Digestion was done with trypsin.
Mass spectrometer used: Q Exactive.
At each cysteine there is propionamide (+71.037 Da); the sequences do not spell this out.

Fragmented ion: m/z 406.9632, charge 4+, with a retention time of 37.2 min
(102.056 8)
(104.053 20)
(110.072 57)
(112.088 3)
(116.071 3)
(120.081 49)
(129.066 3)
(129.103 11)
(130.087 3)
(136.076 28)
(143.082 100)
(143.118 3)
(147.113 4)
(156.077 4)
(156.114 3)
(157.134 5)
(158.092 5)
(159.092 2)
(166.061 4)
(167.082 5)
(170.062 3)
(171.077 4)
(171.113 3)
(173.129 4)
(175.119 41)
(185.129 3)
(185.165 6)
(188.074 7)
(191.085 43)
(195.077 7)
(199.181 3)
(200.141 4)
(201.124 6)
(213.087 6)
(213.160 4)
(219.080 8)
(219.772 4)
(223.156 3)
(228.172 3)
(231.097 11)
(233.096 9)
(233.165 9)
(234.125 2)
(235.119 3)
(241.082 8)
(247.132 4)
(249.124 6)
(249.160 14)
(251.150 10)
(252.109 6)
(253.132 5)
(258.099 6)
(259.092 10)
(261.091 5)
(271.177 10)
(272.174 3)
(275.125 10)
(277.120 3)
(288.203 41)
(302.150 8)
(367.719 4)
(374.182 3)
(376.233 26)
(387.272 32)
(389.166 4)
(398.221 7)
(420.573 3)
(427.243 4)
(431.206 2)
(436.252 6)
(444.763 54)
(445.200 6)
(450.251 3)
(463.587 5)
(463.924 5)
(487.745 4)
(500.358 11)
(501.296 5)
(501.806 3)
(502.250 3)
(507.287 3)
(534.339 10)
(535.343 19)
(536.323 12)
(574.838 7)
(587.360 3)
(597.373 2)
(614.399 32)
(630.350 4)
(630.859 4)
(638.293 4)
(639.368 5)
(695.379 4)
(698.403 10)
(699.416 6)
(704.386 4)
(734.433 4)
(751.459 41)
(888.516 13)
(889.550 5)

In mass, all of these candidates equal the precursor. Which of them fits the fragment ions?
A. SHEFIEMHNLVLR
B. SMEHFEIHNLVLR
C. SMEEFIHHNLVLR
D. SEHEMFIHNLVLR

Option C, SMEEFIHHNLVLR.

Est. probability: 99%
Fragment assignments:
102.06: immonium E
104.05: immonium M
110.07: immonium H
112.09: immonium R-NH3
120.08: immonium F
158.09: y1-NH3
175.12: y1
185.17: int LV-CO
191.09: a2
213.16: int LV
219.08: b2
223.16: int IH-CO
231.10: int EE-CO
233.10: int ME-CO
241.08: int EE-H2O
247.13: int HH-CO
249.12: int EF-CO
251.15: int IH
252.11: int HN
259.09: int EE
261.09: int ME
271.18: y2-NH3
275.13: int HH
277.12: int EF
288.20: y2
367.72: y6-NH3++
376.23: y6++
387.27: y3
389.17: int HHN
398.22: int FIH
436.25: y7-NH3++
444.76: y7++
500.36: y4
502.25: int IHHN
574.84: y9++
597.37: y5-NH3
614.40: y5
630.35: y10-H2O++
734.43: y6-NH3
751.46: y6
888.52: y7